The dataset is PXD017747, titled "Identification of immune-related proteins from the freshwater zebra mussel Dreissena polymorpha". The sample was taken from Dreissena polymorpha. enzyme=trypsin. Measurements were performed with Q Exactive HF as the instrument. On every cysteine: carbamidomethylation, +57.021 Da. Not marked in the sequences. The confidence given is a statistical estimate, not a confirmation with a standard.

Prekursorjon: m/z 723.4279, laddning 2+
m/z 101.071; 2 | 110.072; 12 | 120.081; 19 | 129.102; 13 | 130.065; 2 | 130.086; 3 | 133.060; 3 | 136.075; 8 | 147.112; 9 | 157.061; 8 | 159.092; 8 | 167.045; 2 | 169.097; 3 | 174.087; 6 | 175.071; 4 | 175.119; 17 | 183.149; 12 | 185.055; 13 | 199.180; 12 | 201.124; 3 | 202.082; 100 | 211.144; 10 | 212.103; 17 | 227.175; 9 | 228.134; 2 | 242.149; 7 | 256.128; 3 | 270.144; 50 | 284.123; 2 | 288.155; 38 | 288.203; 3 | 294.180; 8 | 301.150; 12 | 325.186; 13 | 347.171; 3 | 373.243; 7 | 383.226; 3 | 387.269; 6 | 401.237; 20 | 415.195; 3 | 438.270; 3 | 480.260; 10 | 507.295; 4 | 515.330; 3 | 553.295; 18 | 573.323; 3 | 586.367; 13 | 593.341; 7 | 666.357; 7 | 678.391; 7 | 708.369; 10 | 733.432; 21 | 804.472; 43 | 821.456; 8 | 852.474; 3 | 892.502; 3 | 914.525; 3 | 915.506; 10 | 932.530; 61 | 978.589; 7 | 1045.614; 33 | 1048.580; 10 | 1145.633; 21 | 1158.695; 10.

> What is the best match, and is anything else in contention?
SSLLIQAFAQVLR
Est. probability: 99%
Close rivals: none in contention

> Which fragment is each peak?
101.071 = imm(Q), 120.081 = imm(F), 157.061 = b(2)-H2O, 175.071 = b(2), 175.119 = y(1), 199.180 = LL-CO internal, 201.124 = SL internal, 227.175 = LL internal, 228.134 = QV internal, 242.149 = IQ internal, 270.144 = b(3)-H2O, 288.155 = b(3), 288.203 = y(2), 347.171 = QAF internal, 373.243 = a(4), 383.226 = b(4)-H2O, 387.269 = y(3), 401.237 = b(4), 515.330 = y(4), 586.367 = y(5), 733.432 = y(6), 804.472 = y(7), 915.506 = y(8)-NH3, 932.530 = y(8), 1045.614 = y(9), 1158.695 = y(10)
Likely co-fragmented peptide: SNVPNLIDIWFK [z=2] - 147.112 = y(1), 202.082 = b(2), 294.180 = y(2), 301.150 = b(3), 480.260 = y(3), 593.341 = y(4), 708.369 = y(5), 821.456 = y(6), 1048.580 = y(8), 1145.633 = y(9)